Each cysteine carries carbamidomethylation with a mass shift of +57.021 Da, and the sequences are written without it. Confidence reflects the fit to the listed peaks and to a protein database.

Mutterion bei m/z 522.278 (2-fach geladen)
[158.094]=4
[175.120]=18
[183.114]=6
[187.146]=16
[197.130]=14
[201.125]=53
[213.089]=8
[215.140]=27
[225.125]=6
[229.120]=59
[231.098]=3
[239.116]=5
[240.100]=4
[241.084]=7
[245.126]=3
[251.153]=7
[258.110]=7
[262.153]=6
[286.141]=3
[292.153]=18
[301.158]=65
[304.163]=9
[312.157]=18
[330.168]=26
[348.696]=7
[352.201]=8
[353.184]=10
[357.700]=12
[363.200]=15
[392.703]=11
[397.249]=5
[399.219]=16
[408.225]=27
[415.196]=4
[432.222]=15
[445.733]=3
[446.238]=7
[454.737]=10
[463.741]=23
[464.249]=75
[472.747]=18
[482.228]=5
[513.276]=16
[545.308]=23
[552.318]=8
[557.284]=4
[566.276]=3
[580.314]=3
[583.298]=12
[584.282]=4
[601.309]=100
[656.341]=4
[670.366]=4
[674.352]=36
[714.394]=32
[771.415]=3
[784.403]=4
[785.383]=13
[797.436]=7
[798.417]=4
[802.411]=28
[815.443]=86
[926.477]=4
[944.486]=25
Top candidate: VETLHTTSR, probability 0.99
Modifications: none
Molecular formula: C43H74N14O16
Cleavages seen: 8 of 8
Organism: Trichoplusia ni
Observed mass: 1042.541 Da
Residues the ladder does not order: none
Peak assignments: 158.09 y1-17, 175.12 y1, 187.15 internal TL-28, 197.13 internal TL-18, 201.13 a2, 213.09 internal ET-18, 215.14 internal TL, 229.12 b2, 231.10 internal ET, 239.12 internal HT, 245.13 y2-17, 251.15 internal LH, 262.15 y2, 292.15 y5-18(2+), 301.16 y5(2+), 312.16 b3-18, 330.17 b3, 348.70 y6-18(2+), 352.20 internal TLH, 357.70 y6(2+), 363.20 y3, 399.22 y7-18(2+), 408.23 y7(2+), 446.24 y4-18, 463.74 y8-18(2+), 464.25 y4, 472.75 y8(2+), 513.28 precursor-18(2+), 552.32 a5, 580.31 b5, 583.30 y5-18, 584.28 y5-17, 601.31 y5, 714.39 y6, 797.44 y7-18, 798.42 y7-17, 815.44 y7, 926.48 y8-18, 944.49 y8

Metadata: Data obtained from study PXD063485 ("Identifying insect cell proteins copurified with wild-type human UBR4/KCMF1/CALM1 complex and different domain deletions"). Organism(s): Trichoplusia ni. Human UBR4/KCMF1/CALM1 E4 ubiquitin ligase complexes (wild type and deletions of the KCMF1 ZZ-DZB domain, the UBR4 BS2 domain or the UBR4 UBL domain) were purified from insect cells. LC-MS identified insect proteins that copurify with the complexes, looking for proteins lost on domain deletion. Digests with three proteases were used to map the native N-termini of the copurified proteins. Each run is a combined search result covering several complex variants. Sample conditions: strain: High Five cells; material: purified recombinant human UBR4/KCMF1/CALM1 complex with copurified insect proteins; extract: HisTrap affinity and size-exclusion purification. Digested with trypsin. How were the spectra acquired? On Orbitrap Exploris 480, using HCD.